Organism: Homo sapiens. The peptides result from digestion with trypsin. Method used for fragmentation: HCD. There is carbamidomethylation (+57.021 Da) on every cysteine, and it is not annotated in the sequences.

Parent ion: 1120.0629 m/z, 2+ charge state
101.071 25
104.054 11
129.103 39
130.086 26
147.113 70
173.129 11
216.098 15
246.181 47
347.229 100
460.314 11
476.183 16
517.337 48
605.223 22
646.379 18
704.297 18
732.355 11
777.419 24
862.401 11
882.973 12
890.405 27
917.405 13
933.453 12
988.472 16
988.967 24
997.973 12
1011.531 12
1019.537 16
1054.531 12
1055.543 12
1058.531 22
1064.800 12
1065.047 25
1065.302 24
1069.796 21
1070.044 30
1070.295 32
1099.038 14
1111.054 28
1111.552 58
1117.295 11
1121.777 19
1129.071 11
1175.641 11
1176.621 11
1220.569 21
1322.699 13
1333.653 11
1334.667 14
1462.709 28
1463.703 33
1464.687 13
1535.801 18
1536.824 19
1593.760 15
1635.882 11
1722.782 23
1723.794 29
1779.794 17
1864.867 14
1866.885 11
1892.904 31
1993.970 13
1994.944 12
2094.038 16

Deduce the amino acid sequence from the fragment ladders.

A neutral mass of 2238.111 Da follows from the precursor at m/z 1120.0629 with charge 2+.

Beginning at water plus a proton (19.018), read the y ions from the C-terminus:
y1 147.113: +128.095 = K
y2 246.181: +99.068 = V
y3 347.229: +101.048 = T
y4 460.314: +113.085 = L/I
y5 517.337: +57.023 = G
y6 646.379: +129.042 = E
y7 777.419: +131.040 = M
y9 1019.537: +242.118 = possibly E + L/I, or K + N, or N + Q
y10 1175.641: +156.104 = R
y11 1322.699: +147.058 = F
y13 1535.801: +213.102 = possibly N + V
Final y -> MH+: 703.32 = an unassigned stretch

Start at 1.007 (a proton) and follow the b series from the N-terminus:
b? 476.183: +475.176 = an unassigned stretch
b? 605.223: +129.040 = E
b? 704.297: +99.074 = V
b? 917.405: +213.108 = possibly G + R, or N + V
b? 1220.569: +303.164 = possibly F + R
b? 1333.653: +113.084 = L/I
b? 1462.709: +129.056 = E
b? 1593.760: +131.051 = M
b? 1892.904: +299.144 = possibly L/I + W
b? 1993.970: +101.066 = T
MH+ less water exceeds the last b ion by 227.14, corresponding to possibly A + R, or L/I + N, or Q + V

From these steps alone: [gap 475.176]EV[gap 213.108]FRLEMEGLTVK. L stands for leucine or isoleucine, which have the same mass.

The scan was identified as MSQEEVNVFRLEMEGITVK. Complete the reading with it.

MSQE accounts for the 475.176 gap (calc. 475.174).
NV accounts for the 213.108 gap (calc. 213.111).
The whole peptide comes to 2238.102 Da, against 2238.111 measured.

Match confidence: very high, 99%
Fragment ions: 147.113 (y1 +K); 246.181 (y2 +V); 347.229 (y3 +T); 460.314 (y4 +I); 517.337 (y5 +G); 646.379 (y6 +E); 777.419 (y7 +M); 1019.537 (y9 +LE); 1175.641 (y10 +R); 1322.699 (y11 +F); 1535.801 (y13 +NV); 1054.531 (y18^2); 476.183 (b4); 605.223 (b5 +E); 704.297 (b6 +V); 917.405 (b8 +NV); 1220.569 (b10 +FR); 1333.653 (b11 +L); 1462.709 (b12 +E); 1593.760 (b13 +M); 1722.782 (b14 +E); 1779.794 (b15 +G); 890.405 (b15^2); 1892.904 (b16 +I); 1993.970 (b17 +T); 129.103 (y1-18); 130.086 (y1-17); 988.472 (b17-18^2); 988.967 (b17-17^2); 1111.054 (p-18^2); 1111.552 (p-17^2); 216.098 (internal-SQ); 101.071 (imm Q); 104.054 (imm M); 1334.667 (b11 isotope); 1463.703 (b12 isotope); 1723.794 (b14 isotope)